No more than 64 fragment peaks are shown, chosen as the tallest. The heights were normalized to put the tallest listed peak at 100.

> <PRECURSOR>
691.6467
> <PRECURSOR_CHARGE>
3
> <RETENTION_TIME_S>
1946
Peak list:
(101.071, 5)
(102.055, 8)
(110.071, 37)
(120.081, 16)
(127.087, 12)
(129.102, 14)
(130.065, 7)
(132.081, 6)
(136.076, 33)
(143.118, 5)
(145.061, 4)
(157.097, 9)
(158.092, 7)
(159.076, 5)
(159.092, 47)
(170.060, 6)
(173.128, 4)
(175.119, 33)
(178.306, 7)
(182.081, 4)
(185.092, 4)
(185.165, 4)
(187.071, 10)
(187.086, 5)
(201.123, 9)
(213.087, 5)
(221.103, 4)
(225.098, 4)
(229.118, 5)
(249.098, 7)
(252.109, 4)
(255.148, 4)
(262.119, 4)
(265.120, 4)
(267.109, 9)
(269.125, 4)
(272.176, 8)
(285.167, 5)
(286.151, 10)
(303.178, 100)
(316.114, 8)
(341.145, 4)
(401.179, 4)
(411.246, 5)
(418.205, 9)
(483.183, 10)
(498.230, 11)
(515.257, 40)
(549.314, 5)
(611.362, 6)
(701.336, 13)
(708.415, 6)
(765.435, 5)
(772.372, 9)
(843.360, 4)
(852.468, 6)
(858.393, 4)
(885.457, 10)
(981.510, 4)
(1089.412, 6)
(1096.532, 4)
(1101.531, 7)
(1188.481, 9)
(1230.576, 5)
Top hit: VGEEYQHETDLAWPDQR, near certain
PTMs: none
Chemical formula: C90H129N25O32
Mass error: -2.5 ppm
Neutral mass: 2071.918 Da
Fragment assignments:
mz,ion
101.071,Q immonium
102.055,E immonium
110.071,H immonium
129.102,a(2)
136.076,Y immonium
157.097,b(2)
158.092,y(1)-NH3
159.076,GE-CO internal
159.092,W immonium
175.119,y(1)
185.092,PD-CO internal
187.071,GE internal
201.123,DL-CO internal
213.087,PD internal
229.118,DL internal
249.098,HE-H2O internal
267.109,HE internal
285.167,y(2)-H2O
286.151,y(2)-NH3
303.178,y(2)
316.114,GEE internal
341.145,PDQ internal
401.179,y(3)-NH3
418.205,y(3)
483.183,HETD internal
498.230,y(4)-NH3
515.257,y(4)
701.336,y(5)
772.372,y(6)
843.360,b(7)
885.457,y(7)
1101.531,y(9)
1188.481,b(10)
1230.576,y(10)

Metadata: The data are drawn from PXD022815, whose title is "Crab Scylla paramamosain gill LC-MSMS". This sample is of Scylla paramamosain origin. Peptides were produced with trypsin as the protease. Acquisition: HCD on Orbitrap Fusion Lumos.